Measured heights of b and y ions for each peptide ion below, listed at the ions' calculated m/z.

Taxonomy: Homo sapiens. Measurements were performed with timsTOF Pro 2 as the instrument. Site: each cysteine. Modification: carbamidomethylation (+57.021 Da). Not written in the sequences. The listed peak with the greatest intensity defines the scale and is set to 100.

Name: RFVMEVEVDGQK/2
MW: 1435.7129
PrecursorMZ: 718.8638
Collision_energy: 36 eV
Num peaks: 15
332.1928 82 y3
403.2452 62 b3
447.2198 55 y4
534.2857 48 b4
546.2882 78 y5
663.3283 25 b5
675.3308 33 y6
762.3967 47 b6
774.3992 68 y7
891.4393 100 b7
990.5077 50 b8
1105.5347 51 b9
1133.5507 35 y10
1162.5562 32 b10
1290.6147 33 b11

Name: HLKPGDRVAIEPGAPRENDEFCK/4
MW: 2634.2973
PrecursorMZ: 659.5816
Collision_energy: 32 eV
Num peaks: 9
307.1435 100 y2
454.2119 70 y3
544.3222 66 b10++
583.2545 81 y4
608.8435 73 b11++
648.3464 58 b6
661.7933 34 y11++
916.4358 38 y16++
1419.6321 63 y12

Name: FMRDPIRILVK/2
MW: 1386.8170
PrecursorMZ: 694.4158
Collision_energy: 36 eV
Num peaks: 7
279.1162 68 b2
435.2173 47 b3
550.2442 61 b4
838.5873 100 y7
916.4822 49 b7
953.6143 69 y8
1029.5663 70 b8